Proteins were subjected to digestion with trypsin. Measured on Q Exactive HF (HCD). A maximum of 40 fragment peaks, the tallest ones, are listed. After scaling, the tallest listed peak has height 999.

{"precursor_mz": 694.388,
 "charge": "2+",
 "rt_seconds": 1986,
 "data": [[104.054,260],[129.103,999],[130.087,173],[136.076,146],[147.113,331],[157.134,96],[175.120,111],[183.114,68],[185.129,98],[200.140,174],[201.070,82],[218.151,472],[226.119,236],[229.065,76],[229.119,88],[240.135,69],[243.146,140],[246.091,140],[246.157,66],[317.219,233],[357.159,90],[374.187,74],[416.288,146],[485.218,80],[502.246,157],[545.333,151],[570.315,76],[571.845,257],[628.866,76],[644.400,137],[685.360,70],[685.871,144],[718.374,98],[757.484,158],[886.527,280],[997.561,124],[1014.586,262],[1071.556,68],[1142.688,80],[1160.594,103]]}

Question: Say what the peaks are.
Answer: 129.103 is y1-H2O+; 218.151 is y2+; 147.113 is y1+; 886.527 is y8+; 1014.586 is y9+; 104.054 is immonium M; 571.845 is y10++; 317.219 is y3+; 200.140 is y2-H2O+; 130.087 is y1-NH3+; 757.484 is y7+; 502.246 is b4+; 545.333 is y5+; 416.288 is y4+; 685.871 is p-NH3++; 246.091 is b2+; 243.146 is int(NK); 644.400 is y6+; 997.561 is y9-NH3+; 357.159 is b3-NH3+; 229.119 is int(VE); 1142.688 is y10+; 485.218 is b4-NH3+; 229.065 is b2-NH3+; 628.866 is y11++; 374.187 is b3+; 1071.556 is b9+

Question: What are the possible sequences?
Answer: MNKQELVEVVAK
Confidence: very high
Other candidates: none found

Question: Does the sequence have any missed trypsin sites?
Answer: The chain stayed uncut after K3, which makes 1.

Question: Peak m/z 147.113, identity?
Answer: Assignment for m/z 147.113: y1+, i.e. the last residue (K), charge 1+.

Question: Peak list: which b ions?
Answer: b2, b3, b4 and b9.

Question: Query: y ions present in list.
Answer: y1, y2, y3, y4, y5, y6, y7, y8, y9, y10 and y11.